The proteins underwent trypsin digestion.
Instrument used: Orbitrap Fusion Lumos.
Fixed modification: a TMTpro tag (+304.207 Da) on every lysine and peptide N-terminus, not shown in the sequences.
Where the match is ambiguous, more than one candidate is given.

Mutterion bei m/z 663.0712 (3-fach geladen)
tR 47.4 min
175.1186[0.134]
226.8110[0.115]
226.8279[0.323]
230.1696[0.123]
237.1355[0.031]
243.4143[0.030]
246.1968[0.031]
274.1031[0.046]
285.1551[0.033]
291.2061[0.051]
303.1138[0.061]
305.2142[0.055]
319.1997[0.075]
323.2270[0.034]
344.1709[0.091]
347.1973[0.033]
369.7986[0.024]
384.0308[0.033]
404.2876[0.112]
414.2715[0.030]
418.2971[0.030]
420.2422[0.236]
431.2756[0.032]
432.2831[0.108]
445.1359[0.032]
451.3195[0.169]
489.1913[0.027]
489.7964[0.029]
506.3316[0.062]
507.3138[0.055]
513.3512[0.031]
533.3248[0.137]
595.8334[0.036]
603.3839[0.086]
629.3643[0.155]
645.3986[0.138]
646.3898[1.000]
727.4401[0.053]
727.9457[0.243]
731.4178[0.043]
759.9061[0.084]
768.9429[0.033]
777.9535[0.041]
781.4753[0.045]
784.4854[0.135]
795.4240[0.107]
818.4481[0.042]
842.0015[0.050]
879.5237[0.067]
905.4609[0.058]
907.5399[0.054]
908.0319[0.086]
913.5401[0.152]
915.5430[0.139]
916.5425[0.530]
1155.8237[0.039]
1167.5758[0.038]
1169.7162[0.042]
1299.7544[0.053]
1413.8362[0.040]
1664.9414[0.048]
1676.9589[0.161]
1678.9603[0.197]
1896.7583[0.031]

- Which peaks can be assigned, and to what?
  y1 (451.3195); y4++ (513.3512); y9++ (727.9457); y10++ (784.4854); b1 (420.2422); b2 (533.3248); b4 (731.4178); b5 (818.4481); b10++ (768.9429); tag ion (305.2142)

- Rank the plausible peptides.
  DLPTSGSAAKK
Est. probability: 0.99
Also possible: none close

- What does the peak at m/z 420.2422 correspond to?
  m/z 420.2422 corresponds to b1, i.e. the first residue (D), charge 1+.

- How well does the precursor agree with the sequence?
  The theoretical value, m/z 663.0717, yields a relative error of -0.7 ppm.